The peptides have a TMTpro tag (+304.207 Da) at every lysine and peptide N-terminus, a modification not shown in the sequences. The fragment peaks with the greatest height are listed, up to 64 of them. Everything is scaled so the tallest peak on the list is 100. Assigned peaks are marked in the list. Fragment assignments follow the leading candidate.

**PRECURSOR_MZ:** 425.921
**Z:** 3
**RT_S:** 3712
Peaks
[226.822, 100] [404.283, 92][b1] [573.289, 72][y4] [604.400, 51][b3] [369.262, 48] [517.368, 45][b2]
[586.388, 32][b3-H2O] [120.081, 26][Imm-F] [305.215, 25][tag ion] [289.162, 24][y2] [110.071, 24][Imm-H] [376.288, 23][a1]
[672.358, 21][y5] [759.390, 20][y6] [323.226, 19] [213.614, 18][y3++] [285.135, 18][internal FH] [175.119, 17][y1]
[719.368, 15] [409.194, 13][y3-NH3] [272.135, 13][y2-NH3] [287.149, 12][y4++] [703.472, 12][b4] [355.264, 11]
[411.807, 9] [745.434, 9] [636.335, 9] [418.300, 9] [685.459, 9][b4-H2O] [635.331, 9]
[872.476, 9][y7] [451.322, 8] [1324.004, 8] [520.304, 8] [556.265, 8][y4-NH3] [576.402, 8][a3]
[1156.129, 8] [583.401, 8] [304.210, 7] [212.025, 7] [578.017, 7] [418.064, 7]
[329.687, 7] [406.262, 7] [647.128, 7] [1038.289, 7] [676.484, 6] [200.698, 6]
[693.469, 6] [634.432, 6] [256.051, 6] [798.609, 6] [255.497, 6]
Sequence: VLSVFHNR
Conf.: confident, 99%
Molecular formula: C52[13C]7H95N15[15N]2O14
Monoisotopic mass: 1274.7420 Da
Matched intensity: 61%
Backbone bonds with an ion: 7 of 7
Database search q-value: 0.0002

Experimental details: Digestion was done with trypsin. Data were collected on Orbitrap Fusion Lumos.